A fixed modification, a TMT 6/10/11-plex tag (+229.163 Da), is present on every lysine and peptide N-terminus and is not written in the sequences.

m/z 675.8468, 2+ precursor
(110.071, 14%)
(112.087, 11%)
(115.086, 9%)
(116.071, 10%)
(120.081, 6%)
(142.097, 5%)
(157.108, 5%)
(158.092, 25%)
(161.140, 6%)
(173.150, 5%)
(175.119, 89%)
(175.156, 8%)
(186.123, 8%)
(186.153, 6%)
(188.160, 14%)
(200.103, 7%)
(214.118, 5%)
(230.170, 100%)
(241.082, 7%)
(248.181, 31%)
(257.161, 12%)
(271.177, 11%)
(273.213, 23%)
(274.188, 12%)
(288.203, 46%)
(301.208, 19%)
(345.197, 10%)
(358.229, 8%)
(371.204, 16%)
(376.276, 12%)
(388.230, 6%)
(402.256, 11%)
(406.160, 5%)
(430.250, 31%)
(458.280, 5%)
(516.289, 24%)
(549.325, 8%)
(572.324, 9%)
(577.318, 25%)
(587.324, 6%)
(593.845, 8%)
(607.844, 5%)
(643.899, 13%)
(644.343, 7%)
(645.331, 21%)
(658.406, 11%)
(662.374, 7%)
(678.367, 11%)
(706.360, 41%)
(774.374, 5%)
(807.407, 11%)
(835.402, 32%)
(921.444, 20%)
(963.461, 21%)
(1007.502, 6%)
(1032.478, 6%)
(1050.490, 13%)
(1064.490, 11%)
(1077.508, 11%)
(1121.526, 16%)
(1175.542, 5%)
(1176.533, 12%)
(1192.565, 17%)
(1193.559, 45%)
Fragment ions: y1 +R = 175.119; y2 +V = 274.188; y3 +N = 388.230; y4 +Q = 516.289; y5 +E = 645.331; y6 +E = 774.374; y7 +F = 921.444; y8 +E = 1050.490; b1 +A = 301.208; b2 +E = 430.250; b3 +F = 577.318; b4 +E = 706.360; b5 +E = 835.402; b6 +Q = 963.461; b7 +N = 1077.508; y1-H2O = 157.108; y1-NH3 = 158.092; y2-NH3 = 257.161; y3-NH3 = 371.204; y8-H2O = 1032.478; a1 = 273.213; a2 = 402.256; a3 = 549.325; a4 = 678.367; a5 = 807.407; int NV-CO = 186.123; int NV = 214.118; int EFE = 406.160; Imm-R-NH3 = 112.087; Imm-F = 120.081; whole tag = 230.170
Hits:
1. AEFEEQNVR (99%)
Modifications: only the fixed ones; Monoisotopic mass: 1349.6778 Da; Precursor error: +0.9 ppm; Intensity explained: 62%; Backbone bonds with an ion: 8 of 8; From protein: CGG triplet repeat-binding protein 1 (CGGBP1, Q9UFW8); Species: Homo sapiens; Observed mass: 1349.679 Da

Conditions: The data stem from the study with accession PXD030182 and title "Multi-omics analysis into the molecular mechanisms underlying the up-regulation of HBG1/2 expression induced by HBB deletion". Sample: Homo sapiens. Experimental condition: strain: HUDEP2; material: cells; mixed conditions: wild type and HBB knockout. Enzymatic digestion was performed using trypsin. Instrument: LTQ Orbitrap; fragmentation: HCD.